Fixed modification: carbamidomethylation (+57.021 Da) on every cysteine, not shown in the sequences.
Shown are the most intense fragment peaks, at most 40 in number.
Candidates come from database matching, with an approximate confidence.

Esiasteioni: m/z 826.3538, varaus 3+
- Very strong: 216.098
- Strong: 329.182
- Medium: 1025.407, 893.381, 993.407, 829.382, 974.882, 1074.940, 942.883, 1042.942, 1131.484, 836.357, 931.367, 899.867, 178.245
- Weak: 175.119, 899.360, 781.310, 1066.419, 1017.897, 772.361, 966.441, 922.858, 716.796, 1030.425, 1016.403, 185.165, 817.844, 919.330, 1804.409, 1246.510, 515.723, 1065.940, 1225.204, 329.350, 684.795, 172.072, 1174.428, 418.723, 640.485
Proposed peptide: TNIVTSGQDEGEDTHGPSM[+15.9949]NSER - near certain, 98%
Modified residues: oxidation on M19; Intensity explained: 81%; Bonds covered: 13 of 22; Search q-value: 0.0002; Specificity: one end was not made by the enzyme
Marked peaks:
m/z 175.12: y1
m/z 836.36: y7
m/z 893.38: y8
m/z 515.72: y9(2+)
m/z 1131.48: y10
m/z 1246.51: y11
m/z 716.80: y13(2+)
m/z 781.31: y14(2+)
m/z 931.37: y17(2+)
m/z 974.88: y18(2+)
m/z 1025.41: y19(2+)
m/z 1074.94: y20(2+)
m/z 216.10: b2
m/z 329.18: b3
m/z 772.36: y7-CH4SO
m/z 829.38: y8-CH4SO
m/z 966.44: y9-CH4SO
m/z 684.80: y13-CH4SO(2+)
m/z 922.86: y17-NH3(2+)
m/z 942.88: y18-CH4SO(2+)
m/z 993.41: y19-CH4SO(2+)
m/z 1016.40: y19-H2O(2+)
m/z 1042.94: y20-CH4SO(2+)
m/z 1065.94: y20-H2O(2+)
m/z 1066.42: y20-NH3(2+)

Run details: The sample originates from Prevotella intermedia ATCC 25611 = DSM 20706. Sample details: strain: ATCC 25611. Peptides were generated by digestion with trypsin. These spectra were measured on Orbitrap Fusion Lumos.